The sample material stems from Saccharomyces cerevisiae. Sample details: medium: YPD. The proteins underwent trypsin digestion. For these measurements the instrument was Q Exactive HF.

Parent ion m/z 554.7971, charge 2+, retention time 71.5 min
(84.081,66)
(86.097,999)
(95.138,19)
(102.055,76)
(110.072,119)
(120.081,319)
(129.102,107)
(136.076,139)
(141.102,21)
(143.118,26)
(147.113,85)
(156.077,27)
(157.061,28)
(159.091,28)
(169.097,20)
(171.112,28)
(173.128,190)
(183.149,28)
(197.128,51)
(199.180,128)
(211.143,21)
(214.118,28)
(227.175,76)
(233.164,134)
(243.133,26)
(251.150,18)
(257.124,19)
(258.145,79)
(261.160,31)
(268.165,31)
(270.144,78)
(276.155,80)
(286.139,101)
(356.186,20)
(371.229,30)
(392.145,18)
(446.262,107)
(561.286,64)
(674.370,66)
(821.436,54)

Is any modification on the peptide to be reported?
Nope.

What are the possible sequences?
SSLFLDGLEK 99%

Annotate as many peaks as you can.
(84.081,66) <K-NH3 immonium>
(86.097,999) <L/I immonium>
(95.138,19) <?>
(102.055,76) <E immonium>
(110.072,119) <?>
(120.081,319) <F immonium>
(129.102,107) <y(1)-H2O>
(136.076,139) <?>
(141.102,21) <?>
(143.118,26) <GL-CO internal>
(147.113,85) <y(1)>
(156.077,27) <?>
(157.061,28) <b(2)-H2O>
(159.091,28) <?>
(169.097,20) <?>
(171.112,28) <GL internal>
(173.128,190) <?>
(183.149,28) <?>
(197.128,51) <?>
(199.180,128) <?>
(211.143,21) <?>
(214.118,28) <?>
(227.175,76) <?>
(233.164,134) <LF-CO internal>
(243.133,26) <LE internal>
(251.150,18) <?>
(257.124,19) <?>
(258.145,79) <y(2)-H2O>
(261.160,31) <LF internal>
(268.165,31) <?>
(270.144,78) <b(3)-H2O>
(276.155,80) <y(2)>
(286.139,101) <LDG internal>
(356.186,20) <?>
(371.229,30) <y(3)-H2O>
(392.145,18) <?>
(446.262,107) <y(4)>
(561.286,64) <y(5)>
(674.370,66) <y(6)>
(821.436,54) <y(7)>